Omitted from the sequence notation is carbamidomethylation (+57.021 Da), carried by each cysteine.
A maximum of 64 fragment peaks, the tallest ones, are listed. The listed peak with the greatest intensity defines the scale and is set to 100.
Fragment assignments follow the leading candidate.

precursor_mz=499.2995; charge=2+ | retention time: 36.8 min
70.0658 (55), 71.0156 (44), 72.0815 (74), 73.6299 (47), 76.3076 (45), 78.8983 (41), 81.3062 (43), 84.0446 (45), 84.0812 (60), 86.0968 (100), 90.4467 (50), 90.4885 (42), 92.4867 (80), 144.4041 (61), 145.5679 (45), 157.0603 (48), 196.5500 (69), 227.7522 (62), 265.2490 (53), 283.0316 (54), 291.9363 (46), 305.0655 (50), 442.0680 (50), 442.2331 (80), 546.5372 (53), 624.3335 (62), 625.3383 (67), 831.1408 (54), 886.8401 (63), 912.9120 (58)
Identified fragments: {"imm. V": 72.0815, "b1": 157.0603, "b6": 625.3383}
Peptide: [Acetyl]-NAAVRAVVR
Chance of being right: 0.90
Bonds covered: 2 of 8 | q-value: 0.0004 | From protein: ATP-dependent 6-phosphofructokinase (PFKP, A0A671Z0U7) | Taxon: Sparus aurata

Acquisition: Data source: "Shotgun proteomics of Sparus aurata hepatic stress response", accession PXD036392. Sample species: Sparus aurata. Digestion protease: trypsin. Instrument | Q Exactive.